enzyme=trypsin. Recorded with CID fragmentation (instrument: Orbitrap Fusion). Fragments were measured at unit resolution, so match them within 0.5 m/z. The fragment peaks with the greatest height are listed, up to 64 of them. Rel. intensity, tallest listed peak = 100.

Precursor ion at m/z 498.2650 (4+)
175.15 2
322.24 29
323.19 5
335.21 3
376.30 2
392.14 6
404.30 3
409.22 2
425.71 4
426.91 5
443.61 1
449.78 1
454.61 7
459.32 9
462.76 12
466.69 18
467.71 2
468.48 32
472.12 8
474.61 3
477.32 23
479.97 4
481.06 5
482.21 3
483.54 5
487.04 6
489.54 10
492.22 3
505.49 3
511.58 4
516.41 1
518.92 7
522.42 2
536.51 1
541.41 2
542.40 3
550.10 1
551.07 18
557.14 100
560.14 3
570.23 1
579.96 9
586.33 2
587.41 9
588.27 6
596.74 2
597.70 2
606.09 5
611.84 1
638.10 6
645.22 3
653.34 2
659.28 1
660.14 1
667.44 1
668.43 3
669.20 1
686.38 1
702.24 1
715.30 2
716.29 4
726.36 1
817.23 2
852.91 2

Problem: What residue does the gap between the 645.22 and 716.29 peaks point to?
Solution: The residue mass of alanine (A) is 71.04, which matches the gap of 71.07.

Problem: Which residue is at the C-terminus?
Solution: R = arginine.

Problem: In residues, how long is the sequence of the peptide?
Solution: 13 residues in total.

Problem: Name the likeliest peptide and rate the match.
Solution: [TMT6plex]-NDEGATHEK[TMT6plex]LDFR 0.99

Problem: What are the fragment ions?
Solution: [(322.24, "y2"), (459.32, "b2"), (468.48, "y10³⁺"), (542.40, "b8²⁺"), (557.14, "b11³⁺"), (587.41, "y7²⁺"), (638.10, "y8²⁺"), (645.22, "b4"), (716.29, "b5")]

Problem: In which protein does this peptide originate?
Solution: AP-3 complex subunit delta-1 (AP3D1, O14617), residues 1027 to 1039.

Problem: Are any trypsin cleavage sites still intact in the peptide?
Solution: No cut occurred after K9, so the count is 1.

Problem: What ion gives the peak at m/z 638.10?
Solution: The identity of the m/z 638.10 peak is y8²⁺: the last 8 residues (THEKLDFR), charge 2+.